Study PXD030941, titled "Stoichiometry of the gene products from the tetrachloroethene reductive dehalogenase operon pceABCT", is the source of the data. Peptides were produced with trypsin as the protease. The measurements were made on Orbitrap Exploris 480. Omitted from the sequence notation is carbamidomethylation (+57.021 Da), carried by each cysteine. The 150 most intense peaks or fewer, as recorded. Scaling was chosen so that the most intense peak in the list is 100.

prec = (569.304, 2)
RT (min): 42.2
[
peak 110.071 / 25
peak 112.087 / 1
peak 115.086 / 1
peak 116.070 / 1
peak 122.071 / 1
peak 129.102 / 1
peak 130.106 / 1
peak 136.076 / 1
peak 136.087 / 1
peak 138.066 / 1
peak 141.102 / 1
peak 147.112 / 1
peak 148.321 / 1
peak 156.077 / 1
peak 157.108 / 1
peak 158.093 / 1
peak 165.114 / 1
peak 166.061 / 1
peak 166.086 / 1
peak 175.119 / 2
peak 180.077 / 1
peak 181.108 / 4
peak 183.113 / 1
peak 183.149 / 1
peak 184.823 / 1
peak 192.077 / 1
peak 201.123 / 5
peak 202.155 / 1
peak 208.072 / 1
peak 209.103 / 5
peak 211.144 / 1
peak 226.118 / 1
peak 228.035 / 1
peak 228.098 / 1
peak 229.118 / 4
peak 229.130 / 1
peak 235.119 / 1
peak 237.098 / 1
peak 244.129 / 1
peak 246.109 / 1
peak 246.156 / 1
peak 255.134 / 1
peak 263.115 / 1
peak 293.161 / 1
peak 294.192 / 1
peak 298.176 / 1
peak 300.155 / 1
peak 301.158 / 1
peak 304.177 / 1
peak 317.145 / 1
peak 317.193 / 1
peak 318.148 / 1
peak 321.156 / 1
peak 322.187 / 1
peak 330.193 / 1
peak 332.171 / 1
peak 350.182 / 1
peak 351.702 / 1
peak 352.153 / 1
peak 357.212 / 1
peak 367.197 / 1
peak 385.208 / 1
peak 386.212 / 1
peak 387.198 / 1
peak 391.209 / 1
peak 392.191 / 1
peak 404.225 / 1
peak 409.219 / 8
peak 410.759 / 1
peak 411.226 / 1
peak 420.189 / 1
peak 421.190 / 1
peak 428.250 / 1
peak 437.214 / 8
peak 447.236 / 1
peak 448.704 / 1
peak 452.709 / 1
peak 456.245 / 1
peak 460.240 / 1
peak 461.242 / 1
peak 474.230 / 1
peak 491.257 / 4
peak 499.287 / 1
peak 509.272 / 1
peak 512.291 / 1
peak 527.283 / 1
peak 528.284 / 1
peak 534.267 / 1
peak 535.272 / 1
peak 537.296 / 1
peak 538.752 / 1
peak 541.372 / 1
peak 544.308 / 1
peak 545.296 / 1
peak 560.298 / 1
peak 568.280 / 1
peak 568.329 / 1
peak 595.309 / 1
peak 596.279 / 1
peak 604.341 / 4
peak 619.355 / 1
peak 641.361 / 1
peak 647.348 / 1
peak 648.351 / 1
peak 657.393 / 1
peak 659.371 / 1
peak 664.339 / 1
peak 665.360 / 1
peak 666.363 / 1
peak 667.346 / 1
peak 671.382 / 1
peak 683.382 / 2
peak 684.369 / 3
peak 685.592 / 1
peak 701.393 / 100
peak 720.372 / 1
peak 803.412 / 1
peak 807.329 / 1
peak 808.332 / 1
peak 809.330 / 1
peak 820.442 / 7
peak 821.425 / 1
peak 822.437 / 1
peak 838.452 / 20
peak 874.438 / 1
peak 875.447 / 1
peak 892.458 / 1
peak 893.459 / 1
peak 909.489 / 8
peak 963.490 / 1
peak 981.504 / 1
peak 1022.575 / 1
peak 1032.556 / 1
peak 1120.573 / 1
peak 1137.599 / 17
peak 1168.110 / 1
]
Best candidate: DIAHPISSAAR
Confidence in the match: confident
Chemical formula: C48H80N16O16
Monoisotopic mass: 1136.5938 Da
Bond coverage: 10 of 10
Residues the ladder does not order: none
Assignments:
701.39 y7
110.07 H immonium
838.45 y8
1137.60 precursor
909.49 y9
409.22 a4
437.21 b4
820.44 y8-18
201.12 a2
209.10 internal AH
491.26 y5
229.12 b2
604.34 y6
181.11 internal AH-28
684.37 y7-17
175.12 y1
683.38 y7-18
1022.58 y10
183.15 internal PI-28
300.16 b3
235.12 internal HP
322.19 internal IAH
892.46 b9
404.23 y4
474.23 y5-17
647.35 b6
527.28 internal PISSAA
534.27 b5
211.14 internal PI
298.18 internal PIS
158.09 y1-17
874.44 b9-18
963.49 b10
803.41 b8-18
456.25 internal PISSA
246.16 y2
229.13 y2-17
317.19 y3
112.09 R-17 immonium
385.21 internal PISS
560.30 precursor-18^2+
317.15 internal SSAA
246.11 internal SSA
228.10 internal SSA-18
619.36 a6
387.20 y4-17
157.11 y1-18
386.21 y4-18
528.28 internal PISSAA isotope
301.16 b3 isotope
648.35 b6 isotope
875.45 b9-18 isotope
535.27 b5 isotope
893.46 b9 isotope